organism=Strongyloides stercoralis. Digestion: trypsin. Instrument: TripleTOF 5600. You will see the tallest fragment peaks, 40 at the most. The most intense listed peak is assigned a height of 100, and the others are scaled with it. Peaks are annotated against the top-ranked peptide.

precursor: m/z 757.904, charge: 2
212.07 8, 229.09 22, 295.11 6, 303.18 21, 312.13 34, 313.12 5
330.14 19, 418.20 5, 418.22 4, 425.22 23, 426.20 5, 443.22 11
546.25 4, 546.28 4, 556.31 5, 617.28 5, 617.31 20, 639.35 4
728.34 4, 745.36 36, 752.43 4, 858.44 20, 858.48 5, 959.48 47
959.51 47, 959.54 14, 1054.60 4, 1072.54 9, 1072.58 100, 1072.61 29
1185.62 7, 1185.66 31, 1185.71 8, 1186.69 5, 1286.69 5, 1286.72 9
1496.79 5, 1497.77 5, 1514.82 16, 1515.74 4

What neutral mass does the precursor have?
Computed: 1513.793 Da. Method: (m/z − 1.00728) × 2.

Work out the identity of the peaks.
303.18 is y2 +QR; 418.20 is y3 +D; 617.31 is y5 +AQ; 745.36 is y6 +Q; 858.44 is y7 +L; 959.48 is y8 +T; 1072.58 is y9 +I; 1185.66 is y10 +I; 1286.72 is y11 +T; 229.09 is b2 +NN; 330.14 is b3 +T; 443.22 is b4 +I; 556.31 is b5 +I; 728.34 is y6-NH3; 212.07 is b2-NH3; 312.13 is b3-H2O; 313.12 is b3-NH3; 425.22 is b4-H2O; 426.20 is b4-NH3; 639.35 is b6-H2O; 752.43 is b7-H2O

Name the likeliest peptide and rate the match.
NNTIITLQAQDQR (99%)